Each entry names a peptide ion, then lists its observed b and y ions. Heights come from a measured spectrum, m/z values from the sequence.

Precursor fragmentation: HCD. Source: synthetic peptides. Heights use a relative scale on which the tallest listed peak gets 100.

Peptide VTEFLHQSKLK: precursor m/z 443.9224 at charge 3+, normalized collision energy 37
147.113	100 y(1)
201.123	38 b(2)
260.197	55 y(2)
370.724	60 y(6)^2
427.266	9 y(7)^2
475.324	41 y(4)
500.801	12 y(8)^2
603.382	48 y(5)
615.846	13 y(10)^2
740.441	89 y(6)
853.525	33 y(7)
1000.594	22 y(8)

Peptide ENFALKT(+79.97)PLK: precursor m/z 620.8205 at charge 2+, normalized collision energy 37
147.113	91 y(1)
244.093	100 b(2)
260.197	24 y(2)
357.250	99 y(3)
391.161	36 b(3)
462.198	21 b(4)
575.282	10 b(5)
666.359	16 y(5)
779.443	29 y(6)
850.480	27 y(7)
997.548	11 y(8)

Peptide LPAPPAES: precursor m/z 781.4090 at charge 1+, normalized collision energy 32
211.144	4 b(2)
282.181	2 b(3)
379.234	7 b(4)
403.182	11 y(4)
500.235	100 y(5)
547.324	2 b(6)
571.272	4 y(6)
668.325	4 y(7)
676.366	4 b(7)